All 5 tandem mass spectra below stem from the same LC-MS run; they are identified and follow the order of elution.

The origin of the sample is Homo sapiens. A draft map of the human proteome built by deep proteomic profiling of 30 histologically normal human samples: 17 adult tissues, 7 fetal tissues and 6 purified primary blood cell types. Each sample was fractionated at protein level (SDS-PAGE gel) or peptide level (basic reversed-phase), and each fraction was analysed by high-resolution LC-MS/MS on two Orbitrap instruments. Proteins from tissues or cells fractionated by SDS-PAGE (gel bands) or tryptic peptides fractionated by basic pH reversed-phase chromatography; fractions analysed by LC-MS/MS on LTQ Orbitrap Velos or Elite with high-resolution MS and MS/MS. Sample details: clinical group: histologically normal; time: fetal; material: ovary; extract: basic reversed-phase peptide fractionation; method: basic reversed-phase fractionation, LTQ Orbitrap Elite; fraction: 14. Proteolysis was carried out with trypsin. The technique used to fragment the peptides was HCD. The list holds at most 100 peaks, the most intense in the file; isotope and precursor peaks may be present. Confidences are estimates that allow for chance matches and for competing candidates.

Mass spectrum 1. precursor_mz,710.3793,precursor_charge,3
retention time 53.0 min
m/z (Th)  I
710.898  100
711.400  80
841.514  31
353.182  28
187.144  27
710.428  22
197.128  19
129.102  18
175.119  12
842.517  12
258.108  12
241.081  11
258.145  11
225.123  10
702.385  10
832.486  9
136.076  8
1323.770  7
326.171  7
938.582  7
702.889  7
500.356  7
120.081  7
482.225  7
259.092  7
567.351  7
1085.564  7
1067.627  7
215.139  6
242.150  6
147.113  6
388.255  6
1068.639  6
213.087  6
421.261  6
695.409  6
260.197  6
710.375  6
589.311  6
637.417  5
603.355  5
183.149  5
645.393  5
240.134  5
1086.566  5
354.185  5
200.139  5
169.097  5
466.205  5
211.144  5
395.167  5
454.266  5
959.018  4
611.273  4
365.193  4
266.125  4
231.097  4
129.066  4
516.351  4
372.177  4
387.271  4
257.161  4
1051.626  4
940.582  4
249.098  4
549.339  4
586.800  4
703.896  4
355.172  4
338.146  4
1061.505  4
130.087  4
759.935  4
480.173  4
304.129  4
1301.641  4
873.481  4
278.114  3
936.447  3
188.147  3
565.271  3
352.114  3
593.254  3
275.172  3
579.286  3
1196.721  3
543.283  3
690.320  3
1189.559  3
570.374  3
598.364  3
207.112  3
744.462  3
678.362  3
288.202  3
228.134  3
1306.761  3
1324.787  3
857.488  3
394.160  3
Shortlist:
#1 [-17.0265]-QLQEELAEHQVPVEKLQK, probability 0.99
Calculated mass: 2128.1164 Da
Error: -0.2 ppm
Share of listed intensity explained: 33%
Peaks accounted for:
841.514	y7
353.182	b3
197.128	a2
129.102	y1-H2O
842.517	y7+i
258.145	y2-NH3
225.123	b2
326.171	PVE internal
482.225	b4
567.351	PVEKL internal
147.113	y1
388.255	y3
421.261	y7²⁺
695.409	PVEKLQ internal
710.375	p³⁺
603.355	y10²⁺
645.393	y5
354.185	b3+i
466.205	AEHQ internal
395.167	EHQ internal
454.266	PVEK internal
611.273	b5
365.193	HQV internal
516.351	y4
372.177	EEL internal
257.161	y2-H2O
940.582	y8
338.146	AEH internal
130.087	y1-NH3
759.935	y13²⁺
593.254	b5-H2O
275.172	y2
1189.559	b10
207.112	b2-H2O
744.462	y6

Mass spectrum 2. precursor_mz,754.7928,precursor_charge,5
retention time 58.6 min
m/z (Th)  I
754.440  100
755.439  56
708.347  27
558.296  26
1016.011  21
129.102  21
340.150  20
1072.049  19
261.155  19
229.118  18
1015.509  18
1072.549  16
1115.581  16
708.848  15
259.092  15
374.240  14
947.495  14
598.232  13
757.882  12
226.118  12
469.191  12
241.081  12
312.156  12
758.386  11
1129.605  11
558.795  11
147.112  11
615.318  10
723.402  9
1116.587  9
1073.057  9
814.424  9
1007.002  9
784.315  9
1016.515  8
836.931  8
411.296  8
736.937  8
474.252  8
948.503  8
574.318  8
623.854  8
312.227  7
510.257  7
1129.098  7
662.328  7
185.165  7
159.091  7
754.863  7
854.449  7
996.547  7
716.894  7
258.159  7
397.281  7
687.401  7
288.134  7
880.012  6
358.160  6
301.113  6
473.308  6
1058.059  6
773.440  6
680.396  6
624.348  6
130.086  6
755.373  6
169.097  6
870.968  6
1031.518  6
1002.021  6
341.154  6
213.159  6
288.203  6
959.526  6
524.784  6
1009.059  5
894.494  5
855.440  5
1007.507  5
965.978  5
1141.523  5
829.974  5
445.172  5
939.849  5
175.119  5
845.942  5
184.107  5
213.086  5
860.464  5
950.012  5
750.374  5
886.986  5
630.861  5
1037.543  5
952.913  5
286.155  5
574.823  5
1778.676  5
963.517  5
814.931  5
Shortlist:
#1 [-17.0265]-QEVEEWVASGNKRPHLSVILVGENPASHSYVLNK, probability 0.99
Calculated mass: 3768.9224 Da
Error: +1.4 ppm
Share of listed intensity explained: 57%
Peaks accounted for:
708.347	y13²⁺
558.296	y10²⁺
1016.011	b18²⁺+i
129.102	y1-H2O
340.150	b3
1072.049	b19²⁺
261.155	y2
229.118	EV internal
1015.509	b18²⁺
1072.549	b19²⁺+i
1115.581	y10
708.848	y13²⁺+i
259.092	EE internal
374.240	y3
947.495	y8
598.232	b5
757.882	y14²⁺
469.191	b4
241.081	b2
312.156	a3
758.386	y14²⁺+i
1129.605	y21-NH3²⁺+i
558.795	y10²⁺+i
147.112	y1
615.318	y11²⁺
723.402	y6
1116.587	y10+i
1073.057	b19²⁺+2i
814.424	y15²⁺
1007.002	b18-NH3²⁺
784.315	b6
1016.515	b18²⁺+2i
474.252	y8²⁺
948.503	y8+i
1129.098	y21-NH3²⁺
185.165	VI-CO internal
159.091	imm W
258.159	WV-CO internal
358.160	EVE internal
301.113	GEN internal
473.308	y4
130.086	y1-NH3
169.097	PA internal
870.968	y16²⁺
341.154	b3+i
213.159	VI internal
1007.507	b18-NH3²⁺+i
965.978	b17²⁺
445.172	EEW internal
213.086	a2
860.464	y7
286.155	WV internal
814.931	y15²⁺+i

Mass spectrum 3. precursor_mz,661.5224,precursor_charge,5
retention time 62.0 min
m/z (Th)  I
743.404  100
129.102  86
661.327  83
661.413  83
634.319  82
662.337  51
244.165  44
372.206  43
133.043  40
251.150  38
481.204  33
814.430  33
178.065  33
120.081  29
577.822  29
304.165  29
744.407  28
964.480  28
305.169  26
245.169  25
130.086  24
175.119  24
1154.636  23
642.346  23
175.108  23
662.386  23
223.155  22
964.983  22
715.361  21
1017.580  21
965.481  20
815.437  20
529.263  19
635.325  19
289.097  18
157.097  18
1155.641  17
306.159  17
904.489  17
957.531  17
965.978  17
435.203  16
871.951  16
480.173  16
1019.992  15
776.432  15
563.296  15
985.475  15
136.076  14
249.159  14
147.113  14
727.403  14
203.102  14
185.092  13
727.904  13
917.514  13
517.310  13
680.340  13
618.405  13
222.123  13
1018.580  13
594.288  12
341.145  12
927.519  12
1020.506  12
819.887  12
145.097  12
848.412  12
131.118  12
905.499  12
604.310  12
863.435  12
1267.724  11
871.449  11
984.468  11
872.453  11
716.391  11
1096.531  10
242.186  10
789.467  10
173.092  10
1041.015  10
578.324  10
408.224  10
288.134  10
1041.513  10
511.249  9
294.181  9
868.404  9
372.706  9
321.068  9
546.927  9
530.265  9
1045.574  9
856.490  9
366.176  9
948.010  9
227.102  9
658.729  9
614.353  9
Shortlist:
#1 TALKEDGVLC[+57.0215]C[+57.0215]QGEC[+57.0215]QWLHLDLIKEMR picked at isotope +1, probability 0.90
Calculated mass: 3301.5716 Da
Share of listed intensity explained: 31%
Peaks accounted for:
661.327	p⁵⁺
133.043	imm C(cam)
814.430	b8
577.822	y9²⁺
964.480	y15²⁺
175.119	y1
1154.636	y9
964.983	y15²⁺+i
715.361	b7
1017.580	y8
965.481	y15²⁺+2i
815.437	b8+i
1155.641	y9+i
306.159	y2
904.489	y7
965.978	y15²⁺+3i
435.203	y3
871.951	y13²⁺+i
1019.992	y16-NH3²⁺
563.296	y4
727.403	y11²⁺
727.904	y11²⁺+i
1018.580	y8+i
927.519	b9
145.097	a2
905.499	y7+i
1267.724	y10
871.449	y13²⁺
872.453	y13²⁺+2i
789.467	y6
173.092	b2
578.324	y9²⁺+i
366.176	HLD internal

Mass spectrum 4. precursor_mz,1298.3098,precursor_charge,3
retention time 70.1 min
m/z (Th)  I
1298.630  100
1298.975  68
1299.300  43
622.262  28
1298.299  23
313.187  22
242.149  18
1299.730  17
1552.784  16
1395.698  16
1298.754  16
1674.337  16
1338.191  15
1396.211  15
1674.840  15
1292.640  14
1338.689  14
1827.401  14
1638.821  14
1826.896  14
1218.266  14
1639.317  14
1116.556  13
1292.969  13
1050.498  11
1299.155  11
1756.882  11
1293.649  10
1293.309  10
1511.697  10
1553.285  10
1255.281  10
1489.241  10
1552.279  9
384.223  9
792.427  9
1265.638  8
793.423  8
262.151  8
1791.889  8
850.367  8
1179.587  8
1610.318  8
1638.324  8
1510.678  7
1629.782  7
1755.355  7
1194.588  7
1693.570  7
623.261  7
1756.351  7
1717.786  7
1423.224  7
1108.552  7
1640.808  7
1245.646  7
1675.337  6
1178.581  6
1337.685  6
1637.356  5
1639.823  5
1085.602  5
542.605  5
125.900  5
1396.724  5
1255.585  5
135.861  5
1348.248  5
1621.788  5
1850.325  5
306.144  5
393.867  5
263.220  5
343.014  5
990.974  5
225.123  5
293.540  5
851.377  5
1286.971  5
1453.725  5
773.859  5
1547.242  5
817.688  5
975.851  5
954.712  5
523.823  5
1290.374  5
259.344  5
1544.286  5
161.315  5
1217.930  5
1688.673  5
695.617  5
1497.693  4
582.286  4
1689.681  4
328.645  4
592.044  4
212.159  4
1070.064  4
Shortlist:
#1 LQAAYAGDKADDIQKRENEVLEAWKSLLDAC[+57.0215]ESR, probability 0.90
Calculated mass: 3891.9061 Da
Error: +0.4 ppm
Share of listed intensity explained: 29%
Peaks accounted for:
622.262	y5
313.187	b3
242.149	b2
1552.784	y26²⁺+i
1338.191	y22²⁺+i
1292.640	p-NH3³⁺
1338.689	y22²⁺+2i
1218.266	y32³⁺+i
1292.969	p-NH3³⁺+i
1050.498	y9
1293.649	p-NH3³⁺+3i
1293.309	p-NH3³⁺+2i
1553.285	y26²⁺+2i
1552.279	y26²⁺
384.223	b4
262.151	y2
850.367	y7
1179.587	y10+i
1629.782	y28-NH3²⁺
1755.355	y30²⁺
623.261	y5+i
1108.552	b20²⁺
1178.581	y10
1337.685	y22²⁺
306.144	AAY internal
225.123	b2-NH3
851.377	y7+i
1217.930	y32³⁺

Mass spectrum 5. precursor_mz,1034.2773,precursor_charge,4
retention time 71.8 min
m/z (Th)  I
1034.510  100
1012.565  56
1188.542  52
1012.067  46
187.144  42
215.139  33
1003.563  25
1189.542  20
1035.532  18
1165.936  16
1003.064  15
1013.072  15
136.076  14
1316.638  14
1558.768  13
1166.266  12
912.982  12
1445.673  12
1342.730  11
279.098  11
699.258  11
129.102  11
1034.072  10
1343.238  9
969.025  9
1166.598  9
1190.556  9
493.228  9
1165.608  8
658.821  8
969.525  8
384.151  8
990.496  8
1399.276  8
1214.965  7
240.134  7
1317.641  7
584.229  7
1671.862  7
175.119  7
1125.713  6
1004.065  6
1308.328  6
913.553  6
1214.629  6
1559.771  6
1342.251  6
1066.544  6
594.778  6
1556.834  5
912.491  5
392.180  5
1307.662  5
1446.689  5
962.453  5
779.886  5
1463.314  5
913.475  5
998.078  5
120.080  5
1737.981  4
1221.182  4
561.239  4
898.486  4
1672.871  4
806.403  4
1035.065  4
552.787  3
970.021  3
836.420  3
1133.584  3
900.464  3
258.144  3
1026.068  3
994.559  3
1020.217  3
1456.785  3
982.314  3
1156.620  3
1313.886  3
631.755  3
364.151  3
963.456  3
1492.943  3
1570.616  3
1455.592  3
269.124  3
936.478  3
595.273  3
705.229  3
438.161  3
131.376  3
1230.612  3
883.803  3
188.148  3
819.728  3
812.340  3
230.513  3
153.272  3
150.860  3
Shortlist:
#1 TLYDFPGNDAEDLPFKKGEILVIIEKPEEQWWSAR, probability 0.90
Calculated mass: 4133.0786 Da
Error: +0.4 ppm
Share of listed intensity explained: 39%
Peaks accounted for:
1188.542	y9
187.144	a2
215.139	b2
1189.542	y9+i
1165.936	y30³⁺+i
136.076	imm Y
1316.638	y10
1558.768	y12
1166.266	y30³⁺+2i
1445.673	y11
1166.598	y30³⁺+3i
493.228	b4
1165.608	y30³⁺
658.821	y10²⁺
384.151	PGND internal
1214.965	y31³⁺+i
1317.641	y10+i
584.229	PGNDAE internal
1671.862	y13
175.119	y1
1214.629	y31³⁺
1559.771	y12+i
1342.251	y22²⁺
594.778	y9²⁺
392.180	LYD internal
962.453	y7
779.886	y12²⁺
120.080	imm F
1672.871	y13+i
836.420	y13²⁺
963.456	y7+i
269.124	PGN internal
188.148	a2+i